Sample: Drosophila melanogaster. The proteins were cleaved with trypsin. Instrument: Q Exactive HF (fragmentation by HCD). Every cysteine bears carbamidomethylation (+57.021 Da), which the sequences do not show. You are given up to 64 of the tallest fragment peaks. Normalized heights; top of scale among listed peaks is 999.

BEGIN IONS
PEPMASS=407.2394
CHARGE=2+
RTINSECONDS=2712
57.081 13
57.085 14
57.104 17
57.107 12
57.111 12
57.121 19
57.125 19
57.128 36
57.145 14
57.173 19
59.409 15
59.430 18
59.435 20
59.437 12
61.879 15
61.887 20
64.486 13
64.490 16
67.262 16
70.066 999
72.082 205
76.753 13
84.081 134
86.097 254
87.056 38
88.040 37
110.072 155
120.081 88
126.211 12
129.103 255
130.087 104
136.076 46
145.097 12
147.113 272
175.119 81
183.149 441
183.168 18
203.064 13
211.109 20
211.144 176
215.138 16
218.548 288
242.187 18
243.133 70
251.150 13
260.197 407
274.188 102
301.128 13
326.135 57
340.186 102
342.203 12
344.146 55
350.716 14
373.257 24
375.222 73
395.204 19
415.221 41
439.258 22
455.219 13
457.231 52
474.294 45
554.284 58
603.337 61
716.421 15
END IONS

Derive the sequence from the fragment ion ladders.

Since the precursor at m/z 407.2394 has charge 2+, its neutral mass is 812.464 Da.

Here is the y series, read from the C-terminus and starting from water plus a proton (19.018):
y1 147.113: +128.095 = K
y2 260.197: +113.084 = L/I
y3 375.222: +115.025 = D
y4 474.294: +99.072 = V
y5 603.337: +129.043 = E
y6 716.421: +113.084 = L/I
Going from the last y ion to the whole peptide (MH+): 97.05 = P

b series, N-terminal end first, starting from the mass of a proton (1.007):
b2 211.144: +210.137 = a gap that fits L/I + P (order open)
b3 340.186: +129.042 = E
b4 439.258: +99.072 = V
b5 554.284: +115.026 = D
Delta mass, final b ion to full peptide (MH+ minus water): 241.18 = a gap that fits K + L/I (order open)

With a calculated mass of 812.464 Da, PLEVDLK is the matched peptide. The ladders do not distinguish L from I.

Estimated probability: 0.99
Fragment matches:
imm(P) 70.066
a2 183.149
y2 260.197
y1 147.113
y1-H2O 129.103
imm(L/I) 86.097
imm(V) 72.082
b2 211.144
imm(K-NH3) 84.081
y1-NH3 130.087
b3 340.186
y3 375.222
internal LE 243.133
y5 603.337
b5 554.284
internal EVD-H2O 326.135
internal EVD 344.146
internal LEVD 457.231
y4 474.294
imm(D) 88.040
b4 439.258
y2-H2O 242.187
internal LE-CO 215.138
y6 716.421
internal LEV 342.203